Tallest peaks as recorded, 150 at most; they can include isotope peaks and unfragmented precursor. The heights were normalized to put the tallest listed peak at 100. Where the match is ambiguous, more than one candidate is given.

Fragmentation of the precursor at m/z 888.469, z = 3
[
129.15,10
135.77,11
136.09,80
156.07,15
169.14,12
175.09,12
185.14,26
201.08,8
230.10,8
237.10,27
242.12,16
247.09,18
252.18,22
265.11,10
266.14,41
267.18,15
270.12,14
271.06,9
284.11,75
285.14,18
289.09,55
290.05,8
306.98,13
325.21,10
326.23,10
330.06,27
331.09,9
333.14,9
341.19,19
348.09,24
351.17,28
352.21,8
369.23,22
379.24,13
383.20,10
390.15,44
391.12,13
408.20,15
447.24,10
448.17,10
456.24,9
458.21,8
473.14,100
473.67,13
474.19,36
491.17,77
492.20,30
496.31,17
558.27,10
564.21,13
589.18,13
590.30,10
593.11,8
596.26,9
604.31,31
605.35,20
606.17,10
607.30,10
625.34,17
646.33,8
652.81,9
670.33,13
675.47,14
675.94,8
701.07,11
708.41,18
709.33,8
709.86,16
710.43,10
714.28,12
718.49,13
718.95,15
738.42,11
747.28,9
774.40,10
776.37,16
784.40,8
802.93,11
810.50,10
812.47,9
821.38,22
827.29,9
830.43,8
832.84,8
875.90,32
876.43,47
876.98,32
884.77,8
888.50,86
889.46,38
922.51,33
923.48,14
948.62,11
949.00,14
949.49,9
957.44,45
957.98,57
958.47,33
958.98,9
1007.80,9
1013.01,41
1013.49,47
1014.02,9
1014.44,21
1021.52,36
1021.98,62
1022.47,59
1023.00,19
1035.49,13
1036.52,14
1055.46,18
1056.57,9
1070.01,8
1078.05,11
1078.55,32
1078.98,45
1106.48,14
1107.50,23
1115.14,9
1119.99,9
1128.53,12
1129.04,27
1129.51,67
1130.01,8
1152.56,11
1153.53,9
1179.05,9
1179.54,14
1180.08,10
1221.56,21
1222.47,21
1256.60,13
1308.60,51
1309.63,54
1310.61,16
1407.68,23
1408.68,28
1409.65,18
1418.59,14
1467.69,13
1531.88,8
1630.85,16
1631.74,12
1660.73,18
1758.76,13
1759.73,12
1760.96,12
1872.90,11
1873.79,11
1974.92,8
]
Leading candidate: [+42.0106]-TYTTIQYSLDIIRDEALELVHK (prob. 0.99)
Mods: acetylation on the N-terminus
Molecular formula: C120H191N29O39
Theoretical neutral mass: 2662.3854 Da
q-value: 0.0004
Stretches of unproven order: T1-Y2, L9-D10, I11-A16, H21-K22
Matched peaks:
129.15 → y1-H2O
136.09 → Y immonium
266.14 → y2-H2O
284.11 → y2
289.09 → b2-H2O
306.98 → b2
383.20 → y3
390.15 → b3-H2O
391.12 → b3-H2O iso1
408.20 → b3
491.17 → b4-H2O
492.20 → b4-H2O iso1
496.31 → y4
604.31 → b5-H2O
625.34 → y5
718.49 → y12++
738.42 → y6
832.84 → y14++
876.43 → y15++
957.98 → y16++
1021.98 → y17++
1036.52 → y9-NH3
1070.01 → y18-NH3++
1078.55 → y18++
1128.53 → y19++
1179.05 → y20++

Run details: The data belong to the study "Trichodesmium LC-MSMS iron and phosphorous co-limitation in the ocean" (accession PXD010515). Organism(s): Trichodesmium erythraeum IMS101. Enzyme: trypsin. The instrument was Orbitrap Fusion. Fragment masses are of low resolution, good to about 0.5 m/z.